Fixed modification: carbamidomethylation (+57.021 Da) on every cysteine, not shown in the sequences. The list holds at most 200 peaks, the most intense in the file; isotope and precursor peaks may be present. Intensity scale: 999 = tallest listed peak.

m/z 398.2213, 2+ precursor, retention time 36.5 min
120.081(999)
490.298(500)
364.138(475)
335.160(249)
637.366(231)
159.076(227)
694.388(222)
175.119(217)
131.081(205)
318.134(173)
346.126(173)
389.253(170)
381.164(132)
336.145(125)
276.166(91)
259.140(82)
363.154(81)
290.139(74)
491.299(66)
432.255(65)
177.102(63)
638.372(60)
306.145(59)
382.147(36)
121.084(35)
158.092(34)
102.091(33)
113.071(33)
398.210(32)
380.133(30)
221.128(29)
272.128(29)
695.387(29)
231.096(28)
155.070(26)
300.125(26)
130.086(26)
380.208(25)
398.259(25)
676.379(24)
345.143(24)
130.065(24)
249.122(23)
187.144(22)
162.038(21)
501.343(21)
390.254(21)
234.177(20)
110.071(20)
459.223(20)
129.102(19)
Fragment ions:
mz,ion
175.119,y1 +R
276.166,y2 +T
389.253,y3 +L
490.298,y4 +T
637.366,y5 +F
694.388,y6 +G
159.076,b2 +TG
306.145,b3 +F
158.092,y1-NH3
259.140,y2-NH3
676.379,y6-H2O
131.081,a2
221.128,internal-FT-CO
249.122,internal-FT
120.081,imm(F)
121.084,imm(F) iso1
390.254,y3 iso1
491.299,y4 iso1
638.372,y5 iso1
695.387,y6 iso1
Assignment: TGFTLTR
Confidence: 0.99
Chemical formula: C35H58N10O11; Monoisotopic mass: 794.4287 Da; Precursor error: -0.8 ppm; Explained intensity: 61%; Bonds covered: 6 of 6; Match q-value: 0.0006; Observed mass: 794.428 Da

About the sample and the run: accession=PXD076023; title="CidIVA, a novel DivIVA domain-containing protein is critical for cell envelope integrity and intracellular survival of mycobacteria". FLAG immunoprecipitation from cell lysates; reduction with TCEP, alkylation with iodoacetamide, trypsin digestion 16 h at 37 °C, C18 cleanup; LC-MS/MS on Orbitrap, Proteome Discoverer results. The sample: organism: Mycobacterium smegmatis; material: cell lysate immunoprecipitate; treatment: anti-FLAG pull-down; time: 12 h growth. Proteins were digested with trypsin. MS/MS on orbitrap, fragmentation by HCD.